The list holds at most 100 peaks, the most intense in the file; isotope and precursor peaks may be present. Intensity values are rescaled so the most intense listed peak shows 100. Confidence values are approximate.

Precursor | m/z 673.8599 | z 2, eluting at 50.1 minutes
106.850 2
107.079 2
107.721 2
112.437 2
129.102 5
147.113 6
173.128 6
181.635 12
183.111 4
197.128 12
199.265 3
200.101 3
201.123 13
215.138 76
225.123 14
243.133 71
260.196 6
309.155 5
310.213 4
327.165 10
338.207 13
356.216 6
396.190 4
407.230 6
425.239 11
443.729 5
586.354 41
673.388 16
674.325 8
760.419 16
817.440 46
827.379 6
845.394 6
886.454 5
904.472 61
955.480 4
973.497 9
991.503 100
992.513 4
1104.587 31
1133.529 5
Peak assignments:
- 147.11: y1
- 260.20: y2
- 586.35: y5
- 760.42: y7
- 817.44: y8
- 904.47: y9
- 991.50: y10
- 1104.59: y11
- 243.13: b2
- 356.22: b3
- 129.10: y1-H2O
- 886.45: y9-H2O
- 443.73: y9-H2O++
- 973.50: y10-H2O
- 225.12: b2-H2O
- 338.21: b3-H2O
- 425.24: b4-H2O
- 215.14: a2
- 173.13: int LS-CO
- 183.11: int LS-H2O
- 201.12: int LS
- 309.16: int PTQ-H2O
- 327.17: int PTQ
- 992.51: y10 isotope
Proposed sequence: ELLSSGSSPTQLK 0.99
PTMs: none
Molecular formula: C57H99N15O22
Precursor mass error: -2.7 ppm
Neutral mass: 1345.705 Da

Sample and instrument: Taxon: Arabidopsis thaliana. Recorded for this sample: genotype: DCS2 overexpression (YFP tag); treatment: immunoprecipitation bait DCS2 (YFP tag). Enzyme used for proteolysis: trypsin. Instrument used: Orbitrap Fusion. Fragmentation used: HCD.